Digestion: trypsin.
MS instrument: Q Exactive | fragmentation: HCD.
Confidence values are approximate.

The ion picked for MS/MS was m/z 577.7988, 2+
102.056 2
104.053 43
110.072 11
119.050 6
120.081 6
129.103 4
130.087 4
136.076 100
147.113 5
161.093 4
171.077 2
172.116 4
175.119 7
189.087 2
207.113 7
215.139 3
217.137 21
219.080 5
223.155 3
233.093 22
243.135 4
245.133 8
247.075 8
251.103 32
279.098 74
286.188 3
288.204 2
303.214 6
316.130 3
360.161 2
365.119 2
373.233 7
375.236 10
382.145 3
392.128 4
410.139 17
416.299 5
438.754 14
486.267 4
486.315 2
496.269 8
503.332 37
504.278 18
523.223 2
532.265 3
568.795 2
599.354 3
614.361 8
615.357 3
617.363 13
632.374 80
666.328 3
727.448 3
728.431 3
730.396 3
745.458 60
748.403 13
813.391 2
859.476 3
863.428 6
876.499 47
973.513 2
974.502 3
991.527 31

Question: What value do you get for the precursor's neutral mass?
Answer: 1153.583 Da, calculated as (m/z − 1.00728) × 2.

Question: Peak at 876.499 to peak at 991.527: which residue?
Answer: The observed gap, 115.028, agrees with the residue mass of aspartate (D), 115.027.

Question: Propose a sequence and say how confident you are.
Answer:
1) YDMLESIRK (99%)

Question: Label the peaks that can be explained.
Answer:
  136.076 imm Y
  632.374 y5+
  279.098 b2+
  745.458 y6+
  876.499 y7+
  104.053 imm M
  503.332 y4+
  251.103 a2+
  991.527 y8+
  217.137 ML-CO internal
  410.139 b3+
  438.754 y7++
  614.361 y5-H2O+
  496.269 y8++
  247.075 DM internal
  245.133 ML internal
  373.233 y6++
  303.214 y2+
  219.080 DM-CO internal
  147.113 y1+
  416.299 y3+
  129.103 y1-H2O+
  392.128 b3-H2O+
  243.135 LE internal
  130.087 y1-NH3+
  486.267 ESIR internal
  859.476 y7-NH3+
  728.431 y6-NH3+
  974.502 y8-NH3+
  286.188 y2-NH3+
  382.145 a3+
  215.139 LE-CO internal
  727.448 y6-H2O+
  973.513 y8-H2O+
  568.795 p-H2O++
  523.223 b4+
  360.161 DML internal
  102.056 imm E